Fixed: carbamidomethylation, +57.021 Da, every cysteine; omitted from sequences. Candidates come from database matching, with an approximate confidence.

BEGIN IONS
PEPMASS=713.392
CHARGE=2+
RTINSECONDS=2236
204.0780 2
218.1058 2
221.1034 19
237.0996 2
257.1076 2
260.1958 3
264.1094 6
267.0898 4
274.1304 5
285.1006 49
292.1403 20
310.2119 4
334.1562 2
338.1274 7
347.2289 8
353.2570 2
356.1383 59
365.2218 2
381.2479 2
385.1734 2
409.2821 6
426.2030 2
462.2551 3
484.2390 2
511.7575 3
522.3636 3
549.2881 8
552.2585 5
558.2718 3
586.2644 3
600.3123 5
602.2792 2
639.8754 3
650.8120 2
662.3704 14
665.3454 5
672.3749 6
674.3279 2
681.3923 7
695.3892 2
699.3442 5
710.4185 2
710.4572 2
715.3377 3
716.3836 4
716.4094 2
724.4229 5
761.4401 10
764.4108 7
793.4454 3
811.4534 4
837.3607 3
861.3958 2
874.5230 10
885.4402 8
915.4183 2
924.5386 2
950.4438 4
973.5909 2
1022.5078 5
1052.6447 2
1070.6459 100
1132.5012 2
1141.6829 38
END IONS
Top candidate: M(ox)HAPVLVLSDSLK 99%
PTMs: oxidation on M1
Chemical formula: C63H108N16O19S
Cleavages seen: 11 of 12
Residues whose order the peaks leave open: L12-K13
Peak identities:
m/z 260.20: y2
m/z 347.23: y3
m/z 462.26: y4
m/z 549.29: y5
m/z 662.37: y6
m/z 761.44: y7
m/z 874.52: y8
m/z 973.59: y9
m/z 1070.65: y10
m/z 1141.68: y11
m/z 639.88: y12^2
m/z 285.10: b2
m/z 356.14: b3
m/z 552.26: b5
m/z 665.35: b6
m/z 764.41: b7
m/z 221.10: b2-CH4SO
m/z 267.09: b2-H2O
m/z 292.14: b3-CH4SO
m/z 338.13: b3-H2O
m/z 257.11: a2
m/z 681.39: p-CH4SO^2
m/z 310.21: internal-PVL
m/z 381.25: internal-APVL
m/z 409.28: internal-PVLV
m/z 522.36: internal-PVLVL

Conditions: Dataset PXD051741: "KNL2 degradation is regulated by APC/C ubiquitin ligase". Species sampled: Arabidopsis thaliana. The study asks how the kinetochore protein KNL2 is degraded in Arabidopsis and tests the role of the APC/C ubiquitin ligase. Tagged KNL2 was affinity-purified from Arabidopsis suspension cells, and the co-purified proteins were identified by gel-based LC-MS/MS to find interaction partners, including ubiquitin-pathway proteins. Experimental condition: extract: IgG bead affinity purification, in-gel tryptic digest. Peptides were generated by digestion with trypsin. These spectra were measured on maXis.